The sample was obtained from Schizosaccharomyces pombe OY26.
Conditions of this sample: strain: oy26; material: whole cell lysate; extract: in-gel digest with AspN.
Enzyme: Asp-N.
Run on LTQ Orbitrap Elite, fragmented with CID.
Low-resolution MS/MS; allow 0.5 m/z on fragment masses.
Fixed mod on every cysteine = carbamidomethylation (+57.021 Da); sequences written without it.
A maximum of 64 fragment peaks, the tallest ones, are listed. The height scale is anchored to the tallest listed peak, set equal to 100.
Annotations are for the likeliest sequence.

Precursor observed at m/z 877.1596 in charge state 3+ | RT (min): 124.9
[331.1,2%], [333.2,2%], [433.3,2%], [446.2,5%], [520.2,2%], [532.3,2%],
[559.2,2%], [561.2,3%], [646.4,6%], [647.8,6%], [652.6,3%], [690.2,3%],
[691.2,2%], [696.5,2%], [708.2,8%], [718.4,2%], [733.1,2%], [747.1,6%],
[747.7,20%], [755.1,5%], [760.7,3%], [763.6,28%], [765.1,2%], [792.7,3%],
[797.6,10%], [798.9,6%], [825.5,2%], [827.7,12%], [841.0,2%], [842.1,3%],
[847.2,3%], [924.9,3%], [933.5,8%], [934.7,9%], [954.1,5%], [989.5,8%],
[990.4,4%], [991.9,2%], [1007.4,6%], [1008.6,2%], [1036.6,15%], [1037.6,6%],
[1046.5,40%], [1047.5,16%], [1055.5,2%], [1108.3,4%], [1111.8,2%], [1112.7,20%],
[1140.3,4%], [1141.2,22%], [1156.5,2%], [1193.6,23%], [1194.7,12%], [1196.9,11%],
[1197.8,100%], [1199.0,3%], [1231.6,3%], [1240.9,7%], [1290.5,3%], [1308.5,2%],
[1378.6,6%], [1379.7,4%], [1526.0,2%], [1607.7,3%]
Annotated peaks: 520.2 y5, 933.5 y9, 1046.5 y10, 797.6 y15 2+, 847.2 y16 2+, 1036.6 b10, 1055.5 b20 2+, 1196.9 b23 2+, 1240.9 b24 2+, 827.7 b24 3+, 696.5 a7, 763.6 y7 or b8-H2O, 1037.6 b10 M+1, 1047.5 y10 M+1
Possible identities: {"DVLLVAIGRVPYTEGLGLDKLGISM": "high, 99%"}
Molecular formula: C119H201N29O35S | Share of listed intensity explained: 31% | Source protein: Dihydrolipoyl dehydrogenase, mitochondrial (dld1, O00087) | Position in protein: 309-333 | Organism: Schizosaccharomyces pombe | Residues the ladder does not order: D1-R9, P11-G15, G17-K20, L21-I23